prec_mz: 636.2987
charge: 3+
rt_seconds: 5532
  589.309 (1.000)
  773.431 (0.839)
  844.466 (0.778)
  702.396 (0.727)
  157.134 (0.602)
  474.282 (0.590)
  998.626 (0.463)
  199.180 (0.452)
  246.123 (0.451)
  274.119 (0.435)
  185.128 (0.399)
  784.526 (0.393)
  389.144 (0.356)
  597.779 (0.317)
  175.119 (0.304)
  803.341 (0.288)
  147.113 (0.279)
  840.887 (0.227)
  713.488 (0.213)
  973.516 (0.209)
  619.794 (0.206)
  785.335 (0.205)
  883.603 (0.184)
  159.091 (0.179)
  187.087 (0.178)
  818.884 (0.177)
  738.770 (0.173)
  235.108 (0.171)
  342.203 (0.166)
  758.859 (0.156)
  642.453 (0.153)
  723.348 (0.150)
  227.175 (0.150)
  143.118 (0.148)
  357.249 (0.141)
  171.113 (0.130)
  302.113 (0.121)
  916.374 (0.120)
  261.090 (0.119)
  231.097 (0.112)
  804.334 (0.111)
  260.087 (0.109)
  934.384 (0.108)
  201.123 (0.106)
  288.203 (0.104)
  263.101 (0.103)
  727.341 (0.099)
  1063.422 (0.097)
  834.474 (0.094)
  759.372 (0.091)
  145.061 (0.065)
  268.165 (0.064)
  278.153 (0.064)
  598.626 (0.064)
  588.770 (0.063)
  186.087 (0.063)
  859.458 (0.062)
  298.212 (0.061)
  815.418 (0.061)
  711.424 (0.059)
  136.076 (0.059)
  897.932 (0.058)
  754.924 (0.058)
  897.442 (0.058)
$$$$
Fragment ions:
175.119 → y(1) +R
288.203 → y(2) +L
474.282 → y(3) +W
589.309 → y(4) +D
702.396 → y(5) +I
773.431 → y(6) +A
844.466 → y(7) +A
973.516 → y(8) +E
185.128 → b(2) +AL
803.341 → b(8)
934.384 → b(9) +M
1063.422 → b(10) +E
268.165 → b(3)-H2O
785.335 → b(8)-H2O
916.374 → b(9)-H2O
157.134 → a(2)
231.097 → internal TE
261.090 → internal ME
274.119 → internal DW-CO
302.113 → internal DW
159.091 → immonium W
Call: ALTETN[+0.9840]GDMEAAIDWLR (very likely)
Modifications: deamidation on N6; Chemical formula: C81H127N21O30S; Monoisotopic mass: 1905.8778 Da; Error: -1.9 ppm; Bonds covered: 10 of 16; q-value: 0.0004; Source protein: Elongation factor Ts (tsf, A1B8E8); Taxon: Paracoccus denitrificans; Residues whose order the peaks leave open: A1-L2, T3-D8

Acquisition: Species of origin: Paracoccus denitrificans SD1. Sample details: material: cells. Cleaved with trypsin. Data were collected with HCD fragmentation on Orbitrap Exploris 480.